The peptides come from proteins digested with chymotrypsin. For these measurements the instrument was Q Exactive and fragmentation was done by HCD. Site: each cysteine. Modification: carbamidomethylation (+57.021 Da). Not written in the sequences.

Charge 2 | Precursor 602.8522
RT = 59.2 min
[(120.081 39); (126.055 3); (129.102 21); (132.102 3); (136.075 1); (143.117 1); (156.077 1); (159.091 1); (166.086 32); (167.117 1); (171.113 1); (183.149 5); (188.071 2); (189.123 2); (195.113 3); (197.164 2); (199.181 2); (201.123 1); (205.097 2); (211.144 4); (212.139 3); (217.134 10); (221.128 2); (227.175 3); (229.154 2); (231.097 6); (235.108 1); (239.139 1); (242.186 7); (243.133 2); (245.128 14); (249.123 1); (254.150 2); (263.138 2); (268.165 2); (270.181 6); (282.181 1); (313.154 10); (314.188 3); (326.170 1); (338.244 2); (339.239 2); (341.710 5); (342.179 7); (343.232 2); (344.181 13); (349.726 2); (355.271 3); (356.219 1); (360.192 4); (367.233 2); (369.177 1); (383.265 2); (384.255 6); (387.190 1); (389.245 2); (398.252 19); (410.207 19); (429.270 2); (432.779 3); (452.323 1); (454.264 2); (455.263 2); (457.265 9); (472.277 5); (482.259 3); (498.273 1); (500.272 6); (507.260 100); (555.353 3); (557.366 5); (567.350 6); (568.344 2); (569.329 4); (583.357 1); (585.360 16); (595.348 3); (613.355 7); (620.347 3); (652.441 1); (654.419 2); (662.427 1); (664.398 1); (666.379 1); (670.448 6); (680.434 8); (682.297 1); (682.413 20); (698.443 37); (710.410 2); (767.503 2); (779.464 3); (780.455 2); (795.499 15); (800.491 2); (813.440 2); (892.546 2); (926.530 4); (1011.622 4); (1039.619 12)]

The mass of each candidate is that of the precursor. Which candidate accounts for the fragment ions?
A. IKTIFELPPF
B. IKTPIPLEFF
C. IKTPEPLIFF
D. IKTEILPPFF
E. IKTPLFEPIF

Answer: D
A count of matched b and y ions gives 6 for A, 6 for B, 9 for C, 15 for D and 5 for E.

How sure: 99%
Ion assignments:
507.260,y4
120.081,imm F
698.443,b6
166.086,y1
410.207,y3
398.252,b7++
585.360,b5
795.499,b7
245.128,internal-PF
344.181,internal-TEI
1039.619,b9
313.154,y2
217.134,internal-PF-CO
457.265,internal-TEIL
680.434,b6-H2O
342.179,internal-PPF
242.186,b2
231.097,internal-TE
670.448,a6
567.350,b5-H2O
183.149,internal-LP-CO
472.277,b4
557.366,a5
211.144,internal-LP
1011.622,a9
195.113,internal-PP
620.347,y5
227.175,internal-IL
349.726,b6++
199.181,internal-IL-CO
767.503,a7
389.245,b7-H2O++
455.263,internal-LPPF
243.133,internal-EI
343.232,b3
454.264,b4-H2O
892.546,b8
167.117,internal-PP-CO
326.170,internal-TEI-H2O
356.219,internal-EIL